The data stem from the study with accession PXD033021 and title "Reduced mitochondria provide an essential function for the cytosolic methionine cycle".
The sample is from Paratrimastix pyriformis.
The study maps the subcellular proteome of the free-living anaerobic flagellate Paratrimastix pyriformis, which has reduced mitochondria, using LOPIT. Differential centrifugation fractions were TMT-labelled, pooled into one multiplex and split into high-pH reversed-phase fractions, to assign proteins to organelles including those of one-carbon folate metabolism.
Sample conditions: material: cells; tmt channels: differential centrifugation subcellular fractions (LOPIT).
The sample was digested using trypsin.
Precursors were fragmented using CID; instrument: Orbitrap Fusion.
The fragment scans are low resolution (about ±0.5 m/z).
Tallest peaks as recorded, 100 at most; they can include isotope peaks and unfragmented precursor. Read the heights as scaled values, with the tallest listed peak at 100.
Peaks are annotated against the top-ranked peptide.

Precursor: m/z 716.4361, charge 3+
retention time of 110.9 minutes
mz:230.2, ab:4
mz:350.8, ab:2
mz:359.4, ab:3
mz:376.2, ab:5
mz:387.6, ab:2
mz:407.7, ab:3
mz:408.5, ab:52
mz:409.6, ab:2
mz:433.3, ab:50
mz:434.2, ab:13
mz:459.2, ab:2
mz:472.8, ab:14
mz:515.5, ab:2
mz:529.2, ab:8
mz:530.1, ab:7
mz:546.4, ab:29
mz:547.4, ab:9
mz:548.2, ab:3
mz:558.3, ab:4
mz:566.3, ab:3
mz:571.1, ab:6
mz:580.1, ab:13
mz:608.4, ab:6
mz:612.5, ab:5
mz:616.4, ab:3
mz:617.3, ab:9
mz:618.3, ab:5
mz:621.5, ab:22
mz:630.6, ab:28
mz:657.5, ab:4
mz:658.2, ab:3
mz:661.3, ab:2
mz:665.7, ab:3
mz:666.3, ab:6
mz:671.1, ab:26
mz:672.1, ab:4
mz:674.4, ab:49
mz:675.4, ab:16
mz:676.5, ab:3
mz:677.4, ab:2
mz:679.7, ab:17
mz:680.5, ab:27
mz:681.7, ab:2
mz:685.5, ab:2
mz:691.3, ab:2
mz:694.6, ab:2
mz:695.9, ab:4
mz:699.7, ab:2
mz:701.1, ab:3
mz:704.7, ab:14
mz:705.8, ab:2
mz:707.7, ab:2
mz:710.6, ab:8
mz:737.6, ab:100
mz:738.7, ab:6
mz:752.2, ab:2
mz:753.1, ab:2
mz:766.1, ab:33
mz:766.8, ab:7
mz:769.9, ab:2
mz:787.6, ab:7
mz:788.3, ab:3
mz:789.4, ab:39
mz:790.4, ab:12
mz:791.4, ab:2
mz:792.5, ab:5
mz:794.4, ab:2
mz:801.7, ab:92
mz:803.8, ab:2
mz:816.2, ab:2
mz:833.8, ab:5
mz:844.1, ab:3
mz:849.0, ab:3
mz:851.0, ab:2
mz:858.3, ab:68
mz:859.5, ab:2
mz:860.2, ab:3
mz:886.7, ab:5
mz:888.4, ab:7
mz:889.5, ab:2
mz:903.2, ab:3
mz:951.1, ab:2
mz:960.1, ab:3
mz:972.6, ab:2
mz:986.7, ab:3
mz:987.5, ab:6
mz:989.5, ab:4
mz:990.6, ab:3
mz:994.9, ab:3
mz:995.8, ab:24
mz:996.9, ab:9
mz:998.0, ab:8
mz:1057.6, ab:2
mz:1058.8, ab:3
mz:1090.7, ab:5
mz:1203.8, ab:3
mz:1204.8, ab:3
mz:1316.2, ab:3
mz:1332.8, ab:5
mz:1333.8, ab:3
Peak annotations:
mz,ion
737.6,b9++
801.7,b11++
858.3,b12++
408.5,b3++
433.3,y2
674.4,y5
789.4,y6
766.1,b10++
546.4,y3
630.6,b7++
671.1,b8-H2O++
621.5,b7-H2O++
679.7,b8++
675.4,y5 13C
472.8,b4++
434.2,y2 13C
580.1,b6++
790.4,y6 13C
617.3,y4
547.4,y3 13C
529.2,b5++ or y3-NH3
787.6,a3
888.4,y7
886.7,b13++
376.2,y1
1090.7,y9
1332.8,y11
989.5,y8
990.6,y8 13C
1203.8,y10
1333.8,y11 13C
1057.6,b5
889.5,y7 13C
Matches:
* [TMT6plex]-LK[TMT6plex]DELTTVDGALGK[TMT6plex], 99%
Error: +2.2 ppm
Backbone bonds with an ion: 11 of 13
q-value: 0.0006
Source protein: Uncharacterized protein (PAPYR_7772, A0ABQ8UHE5)
Protein positions: 1370-1383
Taxon: Paratrimastix pyriformis
Neutral mass: 2146.286 Da
Residues the ladder does not order: L1-D3